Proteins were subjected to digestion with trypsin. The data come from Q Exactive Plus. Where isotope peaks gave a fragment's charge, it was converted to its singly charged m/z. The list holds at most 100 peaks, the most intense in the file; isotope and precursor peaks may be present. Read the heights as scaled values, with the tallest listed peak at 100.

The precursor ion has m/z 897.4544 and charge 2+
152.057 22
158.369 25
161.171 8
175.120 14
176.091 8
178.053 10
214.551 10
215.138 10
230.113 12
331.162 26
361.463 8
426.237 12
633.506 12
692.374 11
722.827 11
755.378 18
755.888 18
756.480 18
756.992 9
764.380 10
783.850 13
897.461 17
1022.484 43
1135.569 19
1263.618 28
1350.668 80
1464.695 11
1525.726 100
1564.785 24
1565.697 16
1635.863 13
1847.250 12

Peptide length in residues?
Number of residues: 16.

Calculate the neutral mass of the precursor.
Using (m/z − 1.00728) × 2, the mass is 1792.894 Da.

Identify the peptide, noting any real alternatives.
- TQTLSQLENSGAFIER (near certain)

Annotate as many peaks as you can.
175.120 y1+, 215.138 internal TL, 230.113 b2+, 331.162 b3+, 426.237 b4-H2O+, 692.374 y6+, 755.378 b7-NH3+, 1022.484 y9+, 1135.569 y10+, 1263.618 y11+, 1350.668 y12+, 1564.785 y14+

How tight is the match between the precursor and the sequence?
The calculated m/z equals 897.4550; accordingly, the error equals -0.7 ppm.

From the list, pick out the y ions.
y1, y6, y9, y10, y11, y12 and y14.

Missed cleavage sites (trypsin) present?
No, none.